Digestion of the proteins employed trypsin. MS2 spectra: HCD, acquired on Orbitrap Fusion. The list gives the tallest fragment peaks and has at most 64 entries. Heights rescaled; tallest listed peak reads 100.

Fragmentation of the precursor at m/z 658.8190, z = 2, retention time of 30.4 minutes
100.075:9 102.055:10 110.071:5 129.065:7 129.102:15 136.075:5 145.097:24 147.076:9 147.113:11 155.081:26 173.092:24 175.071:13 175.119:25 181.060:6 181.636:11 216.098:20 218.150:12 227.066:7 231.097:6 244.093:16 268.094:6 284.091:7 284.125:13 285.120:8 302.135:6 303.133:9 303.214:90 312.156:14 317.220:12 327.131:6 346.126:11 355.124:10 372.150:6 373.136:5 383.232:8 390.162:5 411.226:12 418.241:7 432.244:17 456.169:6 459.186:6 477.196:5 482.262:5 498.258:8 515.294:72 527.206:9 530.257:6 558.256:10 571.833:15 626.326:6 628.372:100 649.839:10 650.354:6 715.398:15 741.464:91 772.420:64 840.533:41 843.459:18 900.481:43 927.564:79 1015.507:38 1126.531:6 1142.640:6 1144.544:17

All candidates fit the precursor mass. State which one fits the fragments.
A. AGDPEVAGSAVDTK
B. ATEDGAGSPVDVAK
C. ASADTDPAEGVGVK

Answer: B, ATEDGAGSPVDVAK. Matched b and y ions per candidate: 3 for A, 13 for B and 1 for C.

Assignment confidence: confident, 99%
Peak assignments:
| m/z | ion |
|---|---|
| 147.113 | y(1) |
| 218.150 | y(2) |
| 317.220 | y(3) |
| 432.244 | y(4) |
| 628.372 | y(6) |
| 715.398 | y(7) |
| 772.420 | y(8) |
| 843.459 | y(9) |
| 900.481 | y(10) |
| 1015.507 | y(11) |
| 1144.544 | y(12) |
| 173.092 | b(2) |
| 302.135 | b(3) |
| 129.102 | y(1)-H2O |
| 1126.531 | y(12)-H2O |
| 155.081 | b(2)-H2O |
| 284.125 | b(3)-H2O |
| 456.169 | b(5)-H2O |
| 527.206 | b(6)-H2O |
| 145.097 | a(2) |
| 216.098 | internal AGS |
| 244.093 | internal DGA |
| 312.156 | internal PVD |
| 346.126 | internal TED |
| 373.136 | internal EDGA |
| 411.226 | internal PVDV |
| 482.262 | internal PVDVA |
| 102.055 | immonium E |